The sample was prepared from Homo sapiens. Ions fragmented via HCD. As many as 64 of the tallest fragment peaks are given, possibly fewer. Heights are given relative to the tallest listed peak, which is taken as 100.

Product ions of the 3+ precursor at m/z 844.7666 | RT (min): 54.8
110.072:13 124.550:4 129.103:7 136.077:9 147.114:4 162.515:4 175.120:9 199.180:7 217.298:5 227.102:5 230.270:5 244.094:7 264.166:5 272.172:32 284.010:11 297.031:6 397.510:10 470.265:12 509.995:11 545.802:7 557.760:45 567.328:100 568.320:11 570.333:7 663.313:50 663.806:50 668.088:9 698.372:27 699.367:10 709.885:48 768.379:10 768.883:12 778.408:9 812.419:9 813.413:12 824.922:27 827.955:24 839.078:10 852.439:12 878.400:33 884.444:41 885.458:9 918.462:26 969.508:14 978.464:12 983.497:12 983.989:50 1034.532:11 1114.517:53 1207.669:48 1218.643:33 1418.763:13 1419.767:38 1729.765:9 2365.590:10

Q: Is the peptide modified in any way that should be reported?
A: None to report.

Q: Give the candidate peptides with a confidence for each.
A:
1) PPEAAEGPEVHPNPLLWMPPPTR (confidence 0.98)

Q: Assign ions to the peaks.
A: 567.33 is y5, 1114.52 is b11, 663.31 is b13^2+, 709.89 is y12^2+, 1207.67 is y10, 557.76 is b11^2+, 884.44 is y7, 878.40 is b9, 824.92 is b16^2+, 698.37 is y6, 827.96 is y14^2+, 969.51 is y17^2+, 1418.76 is y12, 110.07 is imm H, 470.27 is y4, 768.88 is b15^2+ 13C, 983.50 is b18^2+, 768.38 is b15^2+, 839.08 is parent-NH3^3+, 175.12 is y1, 778.41 is y13^2+, 227.10 is internal PE

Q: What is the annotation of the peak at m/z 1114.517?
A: At m/z 1114.517: b11, corresponding to the first 11 residues (PPEAAEGPEVH), charge 1+.